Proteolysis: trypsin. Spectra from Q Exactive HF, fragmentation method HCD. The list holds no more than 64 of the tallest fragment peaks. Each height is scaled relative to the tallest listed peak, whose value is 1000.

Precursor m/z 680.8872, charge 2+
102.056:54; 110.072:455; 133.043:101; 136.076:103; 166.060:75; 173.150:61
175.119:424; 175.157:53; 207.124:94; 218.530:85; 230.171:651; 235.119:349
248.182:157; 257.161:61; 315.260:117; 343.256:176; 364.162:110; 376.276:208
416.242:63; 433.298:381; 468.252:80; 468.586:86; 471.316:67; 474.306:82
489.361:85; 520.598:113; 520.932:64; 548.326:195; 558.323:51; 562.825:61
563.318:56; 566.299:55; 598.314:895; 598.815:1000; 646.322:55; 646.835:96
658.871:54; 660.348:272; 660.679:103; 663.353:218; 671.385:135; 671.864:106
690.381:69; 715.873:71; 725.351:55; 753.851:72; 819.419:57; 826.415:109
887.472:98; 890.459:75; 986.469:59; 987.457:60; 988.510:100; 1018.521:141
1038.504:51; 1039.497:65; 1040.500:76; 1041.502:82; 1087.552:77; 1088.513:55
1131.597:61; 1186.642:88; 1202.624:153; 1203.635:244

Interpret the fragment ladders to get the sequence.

Converting the precursor at m/z 680.8872 (2+) to neutral mass gives 1359.760 Da.

y series read C-terminus first; origin at water plus a proton (19.018):
y1 175.119: +156.101 = R
y? 474.306: +299.187 = a gap, left open
y? 690.381: +216.075 = a gap consistent with D + T, or E + S
y? 819.419: +129.038 = E
y? 890.459: +71.040 = A
y? 1018.521: +128.062 = Q
Whole peptide (MH+) minus the last y ion: 342.25 = L/I with the terminal +229.16

We read the b series from the N-terminus, starting from a proton (1.007):
b1 343.256: +342.249 = L/I with the terminal +229.16
b2 471.316: +128.060 = Q
b4 671.385: +200.069 = a gap consistent with A + E
b6 887.472: +216.087 = a gap consistent with D + T, or E + S
b7 988.510: +101.038 = T
b9 1186.642: +198.132 = a mass that would fit V + V
Subtracting water and the last b ion from MH+: 156.11 = R

Result: [+229.1629]-LQAE<216.087>T<198.132>R, incomplete where a mass is shown. Read L as L or I.

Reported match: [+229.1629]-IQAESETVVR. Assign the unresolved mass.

216.087 Da is SE, whose residues add up to 216.075.
198.132 Da is VV, whose residues add up to 198.137.
Calculated mass 1359.756 Da; observed 1359.760 Da.

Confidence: firm
What each peak is: cleaved tag = 230.171, y1 = 175.119, b1 = 343.256, y9 = 1018.521, b4 = 671.385, a1 = 315.260, b7 = 988.510, b6 = 887.472, b9 = 1186.642, y4 = 474.306, y8 = 890.459, y6 = 690.381, b2 = 471.316, y2-NH3 = 257.161, y7 = 819.419, immonium E = 102.056